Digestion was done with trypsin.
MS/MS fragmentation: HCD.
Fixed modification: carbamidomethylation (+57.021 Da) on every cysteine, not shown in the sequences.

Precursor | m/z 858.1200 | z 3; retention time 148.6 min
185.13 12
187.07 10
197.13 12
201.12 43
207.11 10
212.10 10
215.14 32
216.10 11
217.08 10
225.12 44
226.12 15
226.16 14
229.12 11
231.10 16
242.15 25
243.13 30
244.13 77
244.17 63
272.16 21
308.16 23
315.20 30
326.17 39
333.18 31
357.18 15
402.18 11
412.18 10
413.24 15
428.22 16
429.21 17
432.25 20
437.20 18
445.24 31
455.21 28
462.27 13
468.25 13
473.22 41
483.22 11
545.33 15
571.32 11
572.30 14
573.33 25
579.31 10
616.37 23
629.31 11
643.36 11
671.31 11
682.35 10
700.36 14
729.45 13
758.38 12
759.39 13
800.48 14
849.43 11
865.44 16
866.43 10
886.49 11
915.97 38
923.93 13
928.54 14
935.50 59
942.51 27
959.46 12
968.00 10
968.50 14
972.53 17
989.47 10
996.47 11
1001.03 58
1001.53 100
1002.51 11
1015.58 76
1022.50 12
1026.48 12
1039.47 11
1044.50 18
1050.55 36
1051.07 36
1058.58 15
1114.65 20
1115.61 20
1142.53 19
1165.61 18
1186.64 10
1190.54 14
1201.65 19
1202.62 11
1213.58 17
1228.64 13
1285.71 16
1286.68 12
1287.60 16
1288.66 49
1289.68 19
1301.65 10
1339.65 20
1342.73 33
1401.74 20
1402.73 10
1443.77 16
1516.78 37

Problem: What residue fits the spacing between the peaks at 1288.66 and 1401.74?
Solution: The two peaks differ by 113.08; this matches leucine or isoleucine (L/I), residue mass 113.08.

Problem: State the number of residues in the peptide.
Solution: 24 residues in total.

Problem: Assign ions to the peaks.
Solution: y2+ +PK at 244.17, y3+ +A at 315.20, y8+ at 886.49, y9+ +D at 1001.53, y11+ +TV at 1201.65, y12+ +S at 1288.66, y13+ +L at 1401.74, y14+ +D at 1516.78, y16++ +NV at 865.44, y17++ +T at 915.97, y18++ +I at 972.53, y19++ +G at 1001.03, y20++ +V at 1050.55, y22++ +TE at 1165.61, b2+ +(ac)-IS at 243.13, b4+ +TE at 473.22, b6+ +VG at 629.31, y2-H2O+ at 226.16, b2-H2O+ at 225.12, b3-H2O+ at 326.17, b4-H2O+ at 455.21, a2+ at 215.14, GIT internal at 272.16

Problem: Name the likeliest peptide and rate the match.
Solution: (ac)-ISTEVGITNVDLSTVDKDQSIAPK (99%)